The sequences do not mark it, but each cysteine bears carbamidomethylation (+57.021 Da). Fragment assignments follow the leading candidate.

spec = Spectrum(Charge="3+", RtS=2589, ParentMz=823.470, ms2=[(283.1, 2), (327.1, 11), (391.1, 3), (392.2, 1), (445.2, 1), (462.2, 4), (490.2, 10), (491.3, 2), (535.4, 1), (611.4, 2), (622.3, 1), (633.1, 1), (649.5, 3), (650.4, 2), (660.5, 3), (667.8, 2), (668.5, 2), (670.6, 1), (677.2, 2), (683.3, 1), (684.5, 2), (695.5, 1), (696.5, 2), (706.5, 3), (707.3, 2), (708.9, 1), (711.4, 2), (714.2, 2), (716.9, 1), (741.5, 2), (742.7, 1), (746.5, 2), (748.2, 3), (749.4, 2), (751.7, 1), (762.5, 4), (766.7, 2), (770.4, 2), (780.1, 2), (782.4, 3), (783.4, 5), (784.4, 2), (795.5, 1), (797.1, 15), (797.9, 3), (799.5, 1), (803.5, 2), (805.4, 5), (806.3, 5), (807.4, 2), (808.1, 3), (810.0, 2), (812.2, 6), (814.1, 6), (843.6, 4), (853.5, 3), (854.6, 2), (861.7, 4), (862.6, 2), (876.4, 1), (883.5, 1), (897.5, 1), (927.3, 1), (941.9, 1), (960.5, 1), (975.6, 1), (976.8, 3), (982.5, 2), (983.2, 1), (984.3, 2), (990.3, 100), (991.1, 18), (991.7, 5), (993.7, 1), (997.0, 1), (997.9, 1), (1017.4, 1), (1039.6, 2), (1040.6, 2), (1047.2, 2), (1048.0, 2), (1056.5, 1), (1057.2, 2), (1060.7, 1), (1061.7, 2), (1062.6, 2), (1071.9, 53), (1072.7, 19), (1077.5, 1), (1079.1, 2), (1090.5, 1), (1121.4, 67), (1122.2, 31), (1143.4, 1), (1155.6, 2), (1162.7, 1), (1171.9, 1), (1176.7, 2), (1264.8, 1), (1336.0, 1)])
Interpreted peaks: [(990.3, "y19++"), (1121.4, "y21++"), (1071.9, "y20++"), (327.1, "b3"), (490.2, "b4"), (783.4, "b7"), (843.6, "y16++"), (462.2, "a4"), (660.5, "y19+++"), (649.5, "b13++"), (1062.6, "y20-H2O++"), (714.2, "y13++"), (784.4, "b7 isotope"), (491.3, "b4 isotope")]
Peptide candidates:
1. VQVYPPVGAMSAPTQLQLSLLKK (prob. 0.90)
Mods: none | Calculated mass: 2467.3873 Da | Matched intensity: 52% | Bond coverage: 6 of 22

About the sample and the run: Material from Rattus norvegicus was analysed. The sample: strain: Brown Norway; material: retina. Proteolysis was carried out with trypsin. Instrument used: LTQ Orbitrap Velos. Fragments were measured at unit resolution, so match them within 0.5 m/z.